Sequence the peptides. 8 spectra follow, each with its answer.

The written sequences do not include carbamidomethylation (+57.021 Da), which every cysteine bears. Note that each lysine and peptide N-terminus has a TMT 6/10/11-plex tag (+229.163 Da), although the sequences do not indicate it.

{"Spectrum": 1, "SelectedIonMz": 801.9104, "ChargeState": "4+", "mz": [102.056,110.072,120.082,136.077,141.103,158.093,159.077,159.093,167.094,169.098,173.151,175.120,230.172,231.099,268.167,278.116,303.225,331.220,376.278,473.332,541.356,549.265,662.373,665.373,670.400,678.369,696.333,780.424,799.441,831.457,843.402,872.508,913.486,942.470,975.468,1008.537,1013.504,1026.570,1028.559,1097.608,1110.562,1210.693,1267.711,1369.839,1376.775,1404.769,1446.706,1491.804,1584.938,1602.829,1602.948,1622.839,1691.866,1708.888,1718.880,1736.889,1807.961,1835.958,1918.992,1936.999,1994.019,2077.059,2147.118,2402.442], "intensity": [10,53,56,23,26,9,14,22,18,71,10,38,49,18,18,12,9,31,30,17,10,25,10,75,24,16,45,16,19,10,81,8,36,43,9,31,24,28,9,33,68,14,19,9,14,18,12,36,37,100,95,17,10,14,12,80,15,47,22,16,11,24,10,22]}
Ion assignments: 175.120 (y1); 549.265 (y5); 696.333 (y6); 843.402 (y7); 942.470 (y8); 1013.504 (y9); 1110.562 (y10); 331.220 (b1); 541.356 (b3); 670.400 (b4); 799.441 (b5); 913.486 (b6); 1026.570 (b7); 1097.608 (b8); 1210.693 (b9); 1267.711 (b10); 1404.769 (b11); 1491.804 (b12); 1622.839 (b13); 1736.889 (b14); 1835.958 (b15); 1936.999 (b16); 1994.019 (b17); 158.093 (y1-NH3); 1718.880 (b14-H2O); 1918.992 (b16-H2O); 2077.059 (b18-H2O); 303.225 (a1); 1376.775 (a11); 1708.888 (a14); 1807.961 (a15); 141.103 (internal-PA-CO); 159.077 (internal-TG); 169.098 (internal-PA); 268.167 (internal-PAV); 102.056 (immonium E); 110.072 (immonium H); 120.082 (immonium F); 230.172 (whole tag)
Best hit: TPLEENLALGHSMNVTGTPAVFFTDGTR
Match probability: 0.99
Mods: only the fixed ones
Bonds covered: 23 of 27

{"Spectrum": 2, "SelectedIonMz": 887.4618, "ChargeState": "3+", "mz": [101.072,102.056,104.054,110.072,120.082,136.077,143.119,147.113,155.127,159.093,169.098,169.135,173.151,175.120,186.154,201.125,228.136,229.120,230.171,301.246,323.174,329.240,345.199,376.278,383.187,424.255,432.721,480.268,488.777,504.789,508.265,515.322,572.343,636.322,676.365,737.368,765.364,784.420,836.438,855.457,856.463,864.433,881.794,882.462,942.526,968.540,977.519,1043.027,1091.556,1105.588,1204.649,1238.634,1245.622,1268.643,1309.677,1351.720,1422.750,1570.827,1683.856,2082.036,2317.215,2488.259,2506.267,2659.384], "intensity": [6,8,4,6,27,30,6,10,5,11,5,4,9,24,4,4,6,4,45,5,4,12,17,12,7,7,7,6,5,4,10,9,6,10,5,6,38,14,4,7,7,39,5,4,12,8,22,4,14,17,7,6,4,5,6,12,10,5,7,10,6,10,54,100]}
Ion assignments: 175.120 (y1); 424.255 (y4++); 488.777 (y5++); 1105.588 (y6); 1204.649 (y7); 1351.720 (y8); 676.365 (y8++); 1422.750 (y9); 1683.856 (y11); 345.199 (b1); 508.265 (b2); 636.322 (b3); 765.364 (b4); 864.433 (b5); 977.519 (b6); 1091.556 (b7); 1238.634 (b8); 1309.677 (b9); 480.268 (a2); 737.368 (a4); 836.438 (a5); 881.794 (prec-NH3+++); 201.125 (internal-EV-CO); 228.136 (internal-IN); 229.120 (internal-EV); 101.072 (immonium Q); 102.056 (immonium E); 120.082 (immonium F); 136.077 (immonium Y); 159.093 (immonium W); 230.171 (whole tag)
Best hit: DYQEVINFAFVEEKWER
Match probability: 0.99
Mods: only the fixed ones
Bonds covered: 14 of 16

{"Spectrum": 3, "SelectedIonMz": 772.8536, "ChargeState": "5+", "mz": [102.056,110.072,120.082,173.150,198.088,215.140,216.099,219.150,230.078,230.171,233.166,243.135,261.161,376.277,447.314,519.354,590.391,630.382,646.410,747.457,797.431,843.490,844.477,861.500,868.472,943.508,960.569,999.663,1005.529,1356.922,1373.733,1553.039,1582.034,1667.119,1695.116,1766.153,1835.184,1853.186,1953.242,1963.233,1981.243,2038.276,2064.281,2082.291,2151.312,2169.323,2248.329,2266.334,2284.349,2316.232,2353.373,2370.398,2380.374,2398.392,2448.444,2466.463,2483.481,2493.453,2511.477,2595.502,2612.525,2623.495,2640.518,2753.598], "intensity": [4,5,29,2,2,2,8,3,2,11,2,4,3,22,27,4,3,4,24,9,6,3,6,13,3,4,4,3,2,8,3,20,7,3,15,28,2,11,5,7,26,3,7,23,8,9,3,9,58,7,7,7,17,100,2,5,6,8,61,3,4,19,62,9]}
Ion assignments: 376.277 (y1); 447.314 (y2); 646.410 (y5); 747.457 (y6); 861.500 (y7); 960.569 (y8); 999.663 (b5); 1356.922 (b6); 1582.034 (b9); 1695.116 (b10); 1766.153 (b11); 1853.186 (b12); 1981.243 (b13); 2082.291 (b14); 2169.323 (b15); 2284.349 (b16); 2398.392 (b17); 2511.477 (b18); 2640.518 (b19); 2753.598 (b20); 843.490 (y7-H2O); 844.477 (y7-NH3); 1835.184 (b12-H2O); 1963.233 (b13-H2O); 2064.281 (b14-H2O); 2151.312 (b15-H2O); 2266.334 (b16-H2O); 2380.374 (b17-H2O); 2493.453 (b18-H2O); 2623.495 (b19-NH3); 1667.119 (a10); 1953.242 (a13); 2370.398 (a17); 2483.481 (a18); 2612.525 (a19); 198.088 (internal-SQ-H2O); 215.140 (internal-LE-CO); 216.099 (internal-SQ); 230.078 (internal-DN); 233.166 (internal-LF-CO); 243.135 (internal-LE); 261.161 (internal-LF); 102.056 (immonium E); 120.082 (immonium F); 230.171 (whole tag)
Best hit: ILKGEKPGAIASQTSDNLELFVNTGAAAK
Match probability: 0.99
Mods: only the fixed ones
Bonds covered: 20 of 28

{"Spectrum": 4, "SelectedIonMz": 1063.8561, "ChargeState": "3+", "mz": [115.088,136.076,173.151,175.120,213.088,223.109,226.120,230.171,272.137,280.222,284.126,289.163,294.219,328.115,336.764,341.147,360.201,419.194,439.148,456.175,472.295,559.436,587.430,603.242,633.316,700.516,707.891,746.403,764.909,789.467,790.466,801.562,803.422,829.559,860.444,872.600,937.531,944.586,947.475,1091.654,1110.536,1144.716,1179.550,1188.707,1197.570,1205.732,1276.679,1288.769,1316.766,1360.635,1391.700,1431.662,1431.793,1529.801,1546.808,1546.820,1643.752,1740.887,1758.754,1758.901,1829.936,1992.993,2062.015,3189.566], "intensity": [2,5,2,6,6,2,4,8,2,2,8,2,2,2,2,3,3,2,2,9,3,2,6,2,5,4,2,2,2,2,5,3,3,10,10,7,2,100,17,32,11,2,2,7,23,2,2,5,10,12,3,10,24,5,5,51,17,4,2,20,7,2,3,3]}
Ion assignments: 175.120 (y1); 289.163 (y2); 360.201 (y3); 633.316 (y5); 746.403 (y6); 803.422 (y7); 860.444 (y8); 947.475 (y9); 1110.536 (y10); 1197.570 (y11); 1360.635 (y12); 1431.662 (y13); 1643.752 (y15); 587.430 (b1); 294.219 (b1++); 700.516 (b2); 829.559 (b3); 944.586 (b4); 1091.654 (b5); 1188.707 (b6); 1316.766 (b7); 1431.793 (b8); 1546.820 (b9); 1758.901 (b11); 1829.936 (b12); 1992.993 (b13); 272.137 (y2-NH3); 707.891 (b8-NH3++); 1529.801 (b9-NH3); 764.909 (b9-H2O++); 1740.887 (b11-H2O); 2062.015 (b14-H2O); 559.436 (a1); 801.562 (a3); 1288.769 (a7); 3189.566 (prec); 213.088 (internal-DP); 226.120 (internal-PQ); 284.126 (internal-PDA); 328.115 (internal-DDP); 341.147 (internal-PQD); 456.175 (internal-PQDD); 136.076 (immonium Y); 230.171 (whole tag)
Best hit: KLEDFPQDDPDAYSYSGGLCLANR
Match probability: 0.99
Mods: only the fixed ones
Bonds covered: 21 of 23

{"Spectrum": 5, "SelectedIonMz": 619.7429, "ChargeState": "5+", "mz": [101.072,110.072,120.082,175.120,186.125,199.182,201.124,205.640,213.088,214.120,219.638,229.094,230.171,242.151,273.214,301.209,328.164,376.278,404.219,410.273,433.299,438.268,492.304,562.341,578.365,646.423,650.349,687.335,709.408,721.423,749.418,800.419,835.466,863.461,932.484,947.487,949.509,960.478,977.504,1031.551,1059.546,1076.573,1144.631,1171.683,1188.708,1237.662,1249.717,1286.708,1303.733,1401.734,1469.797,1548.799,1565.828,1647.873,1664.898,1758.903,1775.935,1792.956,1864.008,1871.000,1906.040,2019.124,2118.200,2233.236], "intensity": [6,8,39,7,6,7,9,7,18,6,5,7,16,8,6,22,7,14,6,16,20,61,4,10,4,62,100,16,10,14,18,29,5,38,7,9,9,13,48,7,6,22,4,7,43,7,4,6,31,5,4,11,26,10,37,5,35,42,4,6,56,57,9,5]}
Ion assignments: 175.120 (y1); 646.423 (y4); 1188.708 (y9); 1303.733 (y10); 1565.828 (y12); 1664.898 (y13); 1792.956 (y14); 1906.040 (y15); 2019.124 (y16); 2118.200 (y17); 301.209 (b1); 438.268 (b2); 219.638 (b2++); 650.349 (b4); 749.418 (b5); 863.461 (b6); 977.504 (b7); 1076.573 (b8); 1171.683 (y9-NH3); 1286.708 (y10-NH3); 1401.734 (y11-NH3); 1548.799 (y12-NH3); 1647.873 (y13-NH3); 1775.935 (y14-NH3); 960.478 (b7-NH3); 1059.546 (b8-NH3); 273.214 (a1); 410.273 (a2); 721.423 (a5); 835.466 (a6); 949.509 (a7); 186.125 (internal-VN-CO); 213.088 (internal-PD); 214.120 (internal-VN); 229.094 (internal-NN); 242.151 (internal-LQ); 328.164 (internal-VNN); 101.072 (immonium Q); 110.072 (immonium H); 120.082 (immonium F); 230.171 (whole tag)
Best hit: AHPDVNNVLLQVFDDGRLTDGKGR
Match probability: 0.99
Mods: only the fixed ones
Bonds covered: 15 of 23

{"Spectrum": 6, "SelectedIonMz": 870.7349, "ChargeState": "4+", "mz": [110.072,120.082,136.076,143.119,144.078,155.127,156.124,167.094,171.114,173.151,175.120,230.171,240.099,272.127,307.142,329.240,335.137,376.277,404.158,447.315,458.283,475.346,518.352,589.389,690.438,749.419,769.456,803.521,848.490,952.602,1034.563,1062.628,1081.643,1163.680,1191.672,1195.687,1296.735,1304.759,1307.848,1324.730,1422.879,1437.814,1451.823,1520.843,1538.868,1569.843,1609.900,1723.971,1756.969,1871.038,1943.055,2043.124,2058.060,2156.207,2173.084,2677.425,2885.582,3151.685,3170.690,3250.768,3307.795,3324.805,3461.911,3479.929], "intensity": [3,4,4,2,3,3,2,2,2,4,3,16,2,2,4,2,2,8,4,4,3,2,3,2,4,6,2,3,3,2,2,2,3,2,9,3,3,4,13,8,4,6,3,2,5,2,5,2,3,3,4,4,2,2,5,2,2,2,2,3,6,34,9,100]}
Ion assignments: 376.277 (y1); 475.346 (y2); 690.438 (y4); 803.521 (y5); 1307.848 (y7); 1422.879 (y8); 769.456 (y9++); 1723.971 (y11); 1871.038 (y12); 2043.124 (y14); 2156.207 (y15); 2885.582 (y19); 3151.685 (y21); 329.240 (b1); 458.283 (b2); 952.602 (b4); 1081.643 (b5); 1195.687 (b6); 1324.730 (b7); 1437.814 (b8); 1538.868 (b9); 1609.900 (b10); 1756.969 (b11); 2058.060 (b14); 2173.084 (b15); 2677.425 (b17); 1520.843 (b9-H2O); 1296.735 (a7); 3479.929 (prec); 110.072 (immonium H); 120.082 (immonium F); 230.171 (whole tag)
Best hit: VEHKENELTAFADDDFKLSQVK
Match probability: 0.99
Mods: only the fixed ones
Bonds covered: 18 of 21

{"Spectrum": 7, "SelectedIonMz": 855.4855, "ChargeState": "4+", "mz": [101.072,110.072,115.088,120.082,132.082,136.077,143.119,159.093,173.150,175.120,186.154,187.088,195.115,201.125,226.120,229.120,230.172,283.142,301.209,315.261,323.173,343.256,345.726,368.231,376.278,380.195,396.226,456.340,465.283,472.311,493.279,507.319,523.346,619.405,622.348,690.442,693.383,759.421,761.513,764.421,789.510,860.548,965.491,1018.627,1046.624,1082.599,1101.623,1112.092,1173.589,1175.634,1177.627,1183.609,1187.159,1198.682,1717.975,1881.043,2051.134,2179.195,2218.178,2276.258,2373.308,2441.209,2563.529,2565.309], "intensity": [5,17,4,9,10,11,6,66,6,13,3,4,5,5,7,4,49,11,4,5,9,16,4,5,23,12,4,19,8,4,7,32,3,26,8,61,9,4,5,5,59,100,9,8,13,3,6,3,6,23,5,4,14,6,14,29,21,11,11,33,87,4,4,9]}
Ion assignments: 376.278 (y1); 507.319 (y2); 622.348 (y3); 693.383 (y4); 764.421 (y5); 965.491 (y7); 1175.634 (y9); 1717.975 (y12); 1881.043 (y13); 2051.134 (y15); 2179.195 (y16); 2276.258 (y17); 759.421 (y17+++); 2373.308 (y18); 1187.159 (y18++); 343.256 (b1); 456.340 (b2); 619.405 (b3); 690.442 (b4); 789.510 (b5); 860.548 (b6); 1046.624 (b7); 315.261 (a1); 761.513 (a5); 1018.627 (a7); 195.115 (internal-PP); 226.120 (internal-PQ); 283.142 (internal-PQG); 323.173 (internal-PPQ); 380.195 (internal-PPQG); 396.226 (internal-PQGI); 472.311 (internal-NK); 493.279 (internal-PPQGI); 101.072 (immonium Q); 136.077 (immonium Y); 159.093 (immonium W); 230.172 (whole tag)
Best hit: LLYAVAWPPQGIYANKPINSAADMK
Match probability: 0.99
Mods: only the fixed ones
Bonds covered: 19 of 24

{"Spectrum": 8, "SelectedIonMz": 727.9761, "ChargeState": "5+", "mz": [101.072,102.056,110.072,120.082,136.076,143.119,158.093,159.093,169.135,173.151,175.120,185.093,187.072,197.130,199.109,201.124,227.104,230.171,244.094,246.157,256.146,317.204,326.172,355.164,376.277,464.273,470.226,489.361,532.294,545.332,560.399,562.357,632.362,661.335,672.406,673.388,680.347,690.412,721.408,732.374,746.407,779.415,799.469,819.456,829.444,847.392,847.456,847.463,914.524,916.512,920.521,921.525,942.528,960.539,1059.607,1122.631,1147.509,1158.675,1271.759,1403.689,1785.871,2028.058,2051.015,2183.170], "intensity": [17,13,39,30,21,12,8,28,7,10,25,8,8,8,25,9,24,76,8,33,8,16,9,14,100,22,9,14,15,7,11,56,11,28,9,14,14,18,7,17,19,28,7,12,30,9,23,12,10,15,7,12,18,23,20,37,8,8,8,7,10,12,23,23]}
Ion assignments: 376.277 (y1); 562.357 (y2); 690.412 (y3); 819.456 (y4); 916.512 (y5); 317.204 (b1); 464.273 (b2); 632.362 (b4); 746.407 (b5); 847.456 (b6); 960.539 (b7); 1059.607 (b8); 1158.675 (b9); 1271.759 (b10); 2051.015 (b16); 545.332 (y2-NH3); 672.406 (y3-H2O); 673.388 (y3-NH3); 829.444 (b6-H2O); 942.528 (b7-H2O); 185.093 (internal-SP); 199.109 (internal-PT); 201.124 (internal-LS); 227.104 (internal-PE); 355.164 (internal-PEQ); 470.226 (internal-PTGVD); 101.072 (immonium Q); 102.056 (immonium E); 110.072 (immonium H); 120.082 (immonium F); 159.093 (immonium W); 230.171 (whole tag)
Best hit: SFPANTIVVLHACCHNPTGVDLSPEQWK
Match probability: 0.99
Mods: only the fixed ones
Bonds covered: 15 of 27

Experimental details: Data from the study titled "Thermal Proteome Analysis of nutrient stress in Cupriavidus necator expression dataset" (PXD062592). Source species: Cupriavidus necator H16. Cells lysed in urea or heated over a 30–100 °C gradient then lysed; tryptic digestion, TMT-10plex labelling for thermal profiling; nano-LC C18, 300 min gradient; Q Exactive positive mode, top-12 DDA HCD; MaxQuant search. The digesting enzyme was trypsin. Instrument: Q Exactive. Note that fragments of known charge are reported as if singly charged.